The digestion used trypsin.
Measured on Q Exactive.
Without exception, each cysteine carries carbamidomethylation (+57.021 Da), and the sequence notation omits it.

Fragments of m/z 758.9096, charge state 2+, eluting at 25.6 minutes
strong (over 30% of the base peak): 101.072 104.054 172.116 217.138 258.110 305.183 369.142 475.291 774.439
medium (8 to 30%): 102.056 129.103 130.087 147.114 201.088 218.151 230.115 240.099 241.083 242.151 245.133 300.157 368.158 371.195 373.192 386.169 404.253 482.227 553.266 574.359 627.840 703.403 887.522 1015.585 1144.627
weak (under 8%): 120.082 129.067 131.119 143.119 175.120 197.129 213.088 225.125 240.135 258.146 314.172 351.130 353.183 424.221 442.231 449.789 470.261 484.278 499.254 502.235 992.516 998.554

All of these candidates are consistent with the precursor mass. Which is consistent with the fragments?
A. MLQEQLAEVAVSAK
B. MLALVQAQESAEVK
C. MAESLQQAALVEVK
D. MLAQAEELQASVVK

It is A, MLQEQLAEVAVSAK. Matched b and y ion counts: 14 for A, 2 for B, 1 for C and 2 for D.

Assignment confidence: firm
Annotated peaks: Q immonium 101.072 | E immonium 102.056 | M immonium 104.054 | y1-H2O 129.103 | y1-NH3 130.087 | y1 147.114 | internal AE 201.088 | a2 217.138 | y2 218.151 | internal QE-CO 230.115 | internal QE-H2O 240.099 | internal AVS-H2O 240.135 | internal LQ 242.151 | b2 245.133 | internal QE 258.110 | internal AVS 258.146 | internal AEV 300.157 | y3 305.183 | internal LAE 314.172 | internal LQE-H2O 353.183 | internal QEQ-H2O 368.158 | internal LQE 371.195 | b3 373.192 | internal QEQ 386.169 | y4 404.253 | internal EQLA 442.231 | y5 475.291 | internal LQEQ 499.254 | b4 502.235 | y6 574.359 | y12-H2O(2+) 627.840 | y7 703.403 | y8 774.439 | y9 887.522 | y10-NH3 998.554 | y10 1015.585 | y11 1144.627